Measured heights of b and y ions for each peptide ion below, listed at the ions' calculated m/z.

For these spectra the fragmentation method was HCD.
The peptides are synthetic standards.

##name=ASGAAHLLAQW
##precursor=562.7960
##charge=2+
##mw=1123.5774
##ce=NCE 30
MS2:
159.076 220 (b(2)+)
205.097 999 (y(1)+)
216.098 30 (b(3)+)
287.135 40 (b(4)+)
333.156 140 (y(2)+)
358.172 20 (b(5)+)
361.203 60 (b(8)++)
396.722 70 (b(9)++)
404.193 60 (y(3)+)
460.751 30 (b(10)++)
495.231 210 (b(6)+)
608.315 490 (b(7)+)
721.399 719 (b(8)+)
767.420 20 (y(6)+)
792.436 709 (b(9)+)
838.457 20 (y(7)+)
920.495 599 (b(10)+)
966.516 70 (y(9)+)
1053.548 10 (y(10)+)

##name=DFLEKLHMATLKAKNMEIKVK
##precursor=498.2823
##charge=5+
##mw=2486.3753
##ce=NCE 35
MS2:
147.113 999 (y(1)+)
244.184 172 (y(4)++)
246.181 379 (y(2)+)
263.103 551 (b(2)+)
354.211 34 (y(9)+++)
374.276 207 (y(3)+)
376.187 69 (b(3)+)
431.247 69 (y(7)++)
442.237 69 (b(7)++)
487.360 241 (y(4)+)
491.966 103 (y(13)+++)
495.294 172 (y(8)++)
530.813 172 (y(9)++)
535.646 69 (y(14)+++)
580.987 34 (b(15)+++)
581.332 310 (y(15)+++)
594.860 172 (y(10)++)
616.403 138 (y(5)+)
619.027 103 (y(16)+++)
651.402 69 (y(11)++)
661.725 138 (y(17)+++)
701.926 103 (y(12)++)
704.739 207 (y(18)+++)
737.445 138 (y(13)++)
747.443 69 (y(6)+)
802.965 103 (y(14)++)
861.486 103 (y(7)+)
871.494 69 (y(15)++)
989.581 34 (y(8)+)

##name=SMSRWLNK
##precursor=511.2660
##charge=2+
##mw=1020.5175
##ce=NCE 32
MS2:
147.113 919 (y(1)+)
219.080 270 (b(2)+)
261.156 709 (y(2)+)
306.112 20 (b(3)+)
324.650 30 (b(5)++)
374.240 90 (y(3)+)
402.230 130 (y(6)++)
438.213 30 (b(7)++)
462.213 519 (b(4)+)
467.750 200 (y(7)++)
560.319 90 (y(4)+)
648.292 460 (b(5)+)
716.420 60 (y(5)+)
761.376 999 (b(6)+)
803.452 819 (y(6)+)
875.419 839 (b(7)+)
934.493 70 (y(7)+)

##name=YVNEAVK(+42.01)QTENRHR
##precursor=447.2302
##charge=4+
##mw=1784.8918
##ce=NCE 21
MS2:
175.119 20 (y(1)+)
263.139 70 (b(2)+)
291.665 20 (y(4)++)
314.162 20 (y(7)+++)
356.186 30 (y(5)++)
370.864 180 (y(8)+++)
377.182 30 (b(3)+)
403.886 140 (y(9)+++)
406.710 190 (y(6)++)
423.721 60 (b(7)++)
427.565 30 (y(10)+++)
470.739 729 (y(7)++)
506.225 140 (b(4)+)
508.594 100 (y(12)+++)
538.275 40 (b(9)++)
541.617 20 (y(13)+++)
555.792 999 (y(8)++)
577.262 260 (b(5)+)
605.326 330 (y(9)++)
640.845 130 (y(10)++)
676.330 100 (b(6)+)
705.366 30 (y(11)++)
762.387 10 (y(12)++)
846.436 10 (b(7)+)

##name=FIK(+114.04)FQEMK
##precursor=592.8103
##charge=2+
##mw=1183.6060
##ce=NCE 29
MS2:
147.113 180 (y(1)+)
261.160 130 (b(2)+)
278.153 160 (y(2)+)
407.196 80 (y(3)+)
462.734 160 (y(6)++)
503.298 160 (b(3)+)
519.276 200 (y(7)++)
535.254 120 (y(4)+)
650.366 30 (b(4)+)
682.323 529 (y(5)+)
924.461 999 (y(6)+)
1037.545 90 (y(7)+)

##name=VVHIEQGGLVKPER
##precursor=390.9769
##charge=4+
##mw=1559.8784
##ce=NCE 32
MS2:
175.119 250 (y(1)+)
199.144 10 (b(2)+)
201.111 50 (y(3)++)
265.158 70 (y(4)++)
289.668 20 (b(5)++)
304.162 40 (y(2)+)
314.692 70 (y(5)++)
336.203 360 (b(3)+)
371.235 40 (y(6)++)
399.745 80 (y(7)++)
401.214 999 (y(3)+)
428.256 210 (y(8)++)
454.921 160 (y(12)+++)
487.944 30 (y(13)+++)
492.285 50 (y(9)++)
529.309 500 (y(4)+)
556.807 60 (y(10)++)
578.330 90 (b(5)+)
613.349 100 (y(11)++)
628.378 300 (y(5)+)
629.369 90 (b(12)++)
741.462 30 (y(6)+)
798.483 30 (y(7)+)
820.431 20 (b(8)+)
855.505 80 (y(8)+)
983.563 30 (y(9)+)
1112.606 10 (y(10)+)

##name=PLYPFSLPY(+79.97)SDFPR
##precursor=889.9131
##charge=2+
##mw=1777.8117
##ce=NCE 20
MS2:
175.119 50 (y(1)+)
211.144 300 (b(2)+)
272.172 40 (y(2)+)
374.207 879 (b(3)+)
419.240 200 (y(3)+)
471.260 50 (b(4)+)
618.329 50 (b(5)+)
703.313 939 (y(11)++)
705.361 140 (b(6)+)
784.845 809 (y(12)++)
818.445 350 (b(7)+)
961.382 769 (y(7)+)
1074.466 210 (y(8)+)
1161.498 150 (y(9)+)
1308.566 40 (y(10)+)
1360.586 60 (b(11)+)
1405.619 999 (y(11)+)

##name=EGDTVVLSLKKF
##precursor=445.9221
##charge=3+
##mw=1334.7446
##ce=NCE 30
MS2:
166.086 150 (y(1)+)
187.071 40 (b(2)+)
268.184 30 (y(4)++)
294.181 330 (y(2)+)
302.098 30 (b(3)+)
311.700 200 (y(5)++)
368.242 549 (y(6)++)
403.146 30 (b(4)+)
417.776 999 (y(7)++)
422.276 210 (y(3)+)
467.310 470 (y(8)++)
502.214 70 (b(5)+)
517.834 180 (y(9)++)
535.360 120 (y(4)+)
575.348 90 (y(10)++)
603.858 70 (y(11)++)
622.392 879 (y(5)+)
735.476 659 (y(6)+)
834.545 330 (y(7)+)

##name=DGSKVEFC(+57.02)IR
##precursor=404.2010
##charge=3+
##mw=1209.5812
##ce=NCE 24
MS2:
173.056 110 (b(2)+)
175.119 230 (y(1)+)
224.620 100 (y(3)++)
288.203 519 (y(2)+)
298.155 110 (y(4)++)
308.650 30 (b(6)++)
388.183 50 (b(4)+)
448.234 999 (y(3)+)
476.258 120 (y(7)++)
487.251 70 (b(5)+)
519.774 310 (y(8)++)
548.284 300 (y(9)++)
595.302 519 (y(4)+)
616.294 280 (b(6)+)
724.345 250 (y(5)+)
763.362 40 (b(7)+)
823.413 260 (y(6)+)

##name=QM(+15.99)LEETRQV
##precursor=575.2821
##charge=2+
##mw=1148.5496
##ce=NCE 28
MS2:
118.086 30 (y(1)+)
246.145 40 (y(2)+)
276.101 250 (b(2)+)
389.185 50 (b(3)+)
402.246 180 (y(3)+)
437.735 70 (y(7)++)
452.713 30 (b(7)++)
503.294 579 (y(4)+)
511.253 30 (y(8)++)
516.743 170 (b(8)++)
518.228 20 (b(4)+)
632.336 789 (y(5)+)
647.271 20 (b(5)+)
761.379 819 (y(6)+)
874.463 999 (y(7)+)
904.419 20 (b(7)+)
1021.498 50 (y(8)+)

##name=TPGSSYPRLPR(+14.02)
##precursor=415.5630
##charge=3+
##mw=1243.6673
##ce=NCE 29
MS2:
189.135 30 (y(1)+)
199.108 30 (b(2)+)
326.716 20 (y(5)++)
408.248 20 (y(6)++)
451.764 40 (y(7)++)
495.280 150 (y(8)++)
523.791 999 (y(9)++)
528.777 20 (b(10)++)
572.317 310 (y(10)++)

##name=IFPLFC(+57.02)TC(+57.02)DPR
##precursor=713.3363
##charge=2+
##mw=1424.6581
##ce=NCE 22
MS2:
261.160 100 (b(2)+)
272.172 310 (y(2)+)
358.213 30 (b(3)+)
471.297 20 (b(4)+)
583.260 999 (y(9)++)
618.365 20 (b(5)+)
648.277 20 (y(5)+)
656.794 60 (y(10)++)
808.308 50 (y(6)+)
955.376 70 (y(7)+)
1068.460 20 (y(8)+)
1154.501 40 (b(9)+)
1165.513 170 (y(9)+)

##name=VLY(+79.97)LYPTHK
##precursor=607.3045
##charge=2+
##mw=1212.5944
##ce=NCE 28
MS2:
147.113 180 (y(1)+)
213.160 390 (b(2)+)
284.172 120 (y(2)+)
385.219 50 (y(3)+)
456.189 509 (b(3)+)
482.272 719 (y(4)+)
501.228 120 (y(7)++)
557.770 549 (y(8)++)
569.273 240 (b(4)+)
645.336 390 (y(5)+)
732.337 90 (b(5)+)
758.420 300 (y(6)+)
1001.449 999 (y(7)+)
1067.496 60 (b(8)+)
1114.533 130 (y(8)+)

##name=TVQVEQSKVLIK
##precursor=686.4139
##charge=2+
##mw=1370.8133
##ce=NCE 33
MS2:
147.113 538 (y(1)+)
201.123 730 (b(2)+)
260.197 384 (y(2)+)
329.182 999 (b(3)+)
373.281 250 (y(3)+)
428.250 154 (b(4)+)
450.743 38 (b(8)++)
472.349 192 (y(4)+)
472.792 58 (y(8)++)
500.277 19 (b(9)++)
522.327 77 (y(9)++)
557.293 77 (b(5)+)
586.356 538 (y(10)++)
600.444 115 (y(5)+)
635.890 154 (y(11)++)
687.476 288 (y(6)+)
772.384 58 (b(7)+)
815.535 307 (y(7)+)
900.479 58 (b(8)+)
944.578 903 (y(8)+)
999.547 211 (b(9)+)
1043.646 730 (y(9)+)
1112.631 192 (b(10)+)
1171.704 480 (y(10)+)
1225.715 58 (b(11)+)